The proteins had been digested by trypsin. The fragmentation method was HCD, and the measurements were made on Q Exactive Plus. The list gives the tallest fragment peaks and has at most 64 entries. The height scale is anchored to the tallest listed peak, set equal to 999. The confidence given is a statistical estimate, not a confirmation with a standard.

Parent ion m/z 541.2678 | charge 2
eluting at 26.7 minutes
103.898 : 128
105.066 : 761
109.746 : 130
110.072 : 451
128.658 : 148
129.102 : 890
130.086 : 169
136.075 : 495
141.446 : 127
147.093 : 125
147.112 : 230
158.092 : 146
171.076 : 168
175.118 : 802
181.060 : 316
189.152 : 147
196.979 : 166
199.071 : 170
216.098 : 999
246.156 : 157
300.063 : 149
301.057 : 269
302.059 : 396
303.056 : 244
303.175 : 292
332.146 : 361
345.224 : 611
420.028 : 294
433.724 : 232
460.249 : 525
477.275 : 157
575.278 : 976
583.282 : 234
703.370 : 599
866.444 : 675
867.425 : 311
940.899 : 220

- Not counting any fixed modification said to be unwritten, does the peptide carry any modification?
  The answer is no.

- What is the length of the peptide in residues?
  It has 9 residues.

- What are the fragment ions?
  136.075 is Imm-Y, 158.092 is y_1-17, 175.118 is y_1, 199.071 is b_2-17, 216.098 is b_2, 246.156 is y_2, 345.224 is y_3, 433.724 is y_7^2, 460.249 is y_4, 575.278 is y_5, 703.370 is y_6, 866.444 is y_7

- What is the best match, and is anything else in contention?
  SQYKDDVAR
How sure: firm, 99%

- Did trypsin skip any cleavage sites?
  1 in total, after K4.

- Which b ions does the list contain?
  b2.